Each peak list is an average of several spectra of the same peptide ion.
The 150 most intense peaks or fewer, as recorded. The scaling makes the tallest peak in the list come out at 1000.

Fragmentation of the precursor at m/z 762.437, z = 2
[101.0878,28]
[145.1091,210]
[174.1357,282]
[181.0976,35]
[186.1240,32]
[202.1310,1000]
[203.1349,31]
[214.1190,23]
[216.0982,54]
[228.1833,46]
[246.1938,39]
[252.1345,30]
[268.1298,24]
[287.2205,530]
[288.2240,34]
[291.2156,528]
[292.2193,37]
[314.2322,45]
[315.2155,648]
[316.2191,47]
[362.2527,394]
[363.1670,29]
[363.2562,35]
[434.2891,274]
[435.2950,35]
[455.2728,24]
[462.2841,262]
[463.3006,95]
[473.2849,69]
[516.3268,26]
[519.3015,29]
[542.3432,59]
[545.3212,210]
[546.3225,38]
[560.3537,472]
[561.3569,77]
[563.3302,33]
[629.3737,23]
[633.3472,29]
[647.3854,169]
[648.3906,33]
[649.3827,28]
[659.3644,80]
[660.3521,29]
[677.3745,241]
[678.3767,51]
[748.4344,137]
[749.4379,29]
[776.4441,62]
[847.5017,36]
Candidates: {"(+144.10)-GIFTNVTSPTAK(+144.10)": "99%"}
Calculated monoisotopic mass: 1522.8599 Da
Share of listed intensity explained: 94%
Cleavages seen: 11 of 11
Residues whose order the peaks leave open: none
Annotation: 202.13 (b1), 315.22 (b2), 287.22 (a2), 291.22 (y1), 560.35 (y4), 362.25 (y2), 174.14 (a1), 434.29 (a3), 462.28 (b3), 677.37 (b5), 545.32 (b4-H2O), 145.11 (intact tag), 647.39 (y5), 748.43 (y6), 463.30 (y3), 659.36 (b5-H2O), 561.36 (y4 isotope), 776.44 (b6), 542.34 (y4-H2O), 216.10 (internal TN), 678.38 (b5 isotope), 316.22 (b2 isotope), 546.32 (b4-H2O isotope), 292.22 (y1 isotope), 847.50 (y7), 363.26 (y2 isotope), 435.30 (a3 isotope), 288.22 (a2 isotope), 648.39 (y5 isotope), 563.33 (b4), 186.12 (internal NV-CO), 203.13 (b1 isotope), 363.17 (internal FTN), 660.35 (b5-NH3), 749.44 (y6 isotope), 649.38 (a5), 214.12 (internal NV), 629.37 (y5-H2O)

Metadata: Sample: Arabidopsis thaliana. Precursors were fragmented using HCD.